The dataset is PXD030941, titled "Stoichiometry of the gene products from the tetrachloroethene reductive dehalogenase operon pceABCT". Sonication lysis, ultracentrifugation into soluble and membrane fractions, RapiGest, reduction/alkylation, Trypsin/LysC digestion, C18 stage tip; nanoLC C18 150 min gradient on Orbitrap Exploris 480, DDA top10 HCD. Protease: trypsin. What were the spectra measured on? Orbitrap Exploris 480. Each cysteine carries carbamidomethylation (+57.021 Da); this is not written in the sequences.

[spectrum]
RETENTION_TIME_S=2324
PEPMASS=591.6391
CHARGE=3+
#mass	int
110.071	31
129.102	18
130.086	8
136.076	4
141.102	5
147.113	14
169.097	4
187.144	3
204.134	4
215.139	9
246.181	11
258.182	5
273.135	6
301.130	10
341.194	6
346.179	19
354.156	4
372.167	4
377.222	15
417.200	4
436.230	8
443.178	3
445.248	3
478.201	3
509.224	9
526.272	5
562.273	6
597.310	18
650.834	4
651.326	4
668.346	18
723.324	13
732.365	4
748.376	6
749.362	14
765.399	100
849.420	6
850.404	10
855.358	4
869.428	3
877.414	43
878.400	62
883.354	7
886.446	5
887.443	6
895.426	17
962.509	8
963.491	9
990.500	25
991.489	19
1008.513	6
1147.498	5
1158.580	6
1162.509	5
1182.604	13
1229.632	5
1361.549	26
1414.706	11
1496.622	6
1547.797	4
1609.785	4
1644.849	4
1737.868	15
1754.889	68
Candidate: QPARPSEEIPAAANHGK
Conf.: 0.99
Modifications: none | Bond coverage: 10 of 16 | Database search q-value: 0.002 | Order not shown by the fragments: A3-E8, A13-N14
Fragment assignments:
imm H	110.071
y1-H2O	129.102
y1-NH3	130.086
PA-CO internal	141.102
y1	147.113
PA internal	169.097
y2	204.134
y3	341.194
b4-NH3	436.230
PSEE internal	443.178
y5	526.272
PAAANH internal	562.273
y6	597.310
b13-H2O^2	650.834
y7-NH3	651.326
y7	668.346
b7-H2O	748.376
b7-NH3	749.362
y8	765.399
b8-H2O	877.414
b8-NH3	878.400
b8	895.426
b9-H2O	990.500
b9-NH3	991.489
b9	1008.513
b11-H2O	1158.580
b12-H2O	1229.632
b14-H2O	1414.706
y15	1547.797
y16	1644.849